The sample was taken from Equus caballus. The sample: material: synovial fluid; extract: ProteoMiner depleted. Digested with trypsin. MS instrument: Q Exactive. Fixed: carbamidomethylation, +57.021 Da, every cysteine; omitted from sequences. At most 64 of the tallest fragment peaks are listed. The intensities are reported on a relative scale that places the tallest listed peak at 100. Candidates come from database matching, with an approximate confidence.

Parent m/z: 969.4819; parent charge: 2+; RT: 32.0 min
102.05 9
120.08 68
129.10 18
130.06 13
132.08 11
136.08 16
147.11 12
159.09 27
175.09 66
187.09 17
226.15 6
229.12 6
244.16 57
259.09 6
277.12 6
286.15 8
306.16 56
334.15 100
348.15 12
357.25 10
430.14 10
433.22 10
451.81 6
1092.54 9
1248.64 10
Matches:
1. FWVEQGVDSSVFEALPK: 90%
Calculated monoisotopic mass: 1936.9571 Da; Matched intensity: 74%; Backbone bonds with an ion: 7 of 16; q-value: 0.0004; Neutral mass: 1936.949 Da; Order not fixed by the main ion series: F1-W2, E4-Q5, G6-V7, D8-A14
Ion assignments:
102.05  Imm-E
120.08  Imm-F
129.10  y1-H2O+
147.11  y1+
159.09  Imm-W
226.15  y2-H2O+
229.12  int. VE
244.16  y2+
277.12  int. FE
286.15  int. WV
306.16  a2+
334.15  b2+
348.15  int. FEA
357.25  y3+
433.22  b3+
1092.54  y10+
1248.64  y12+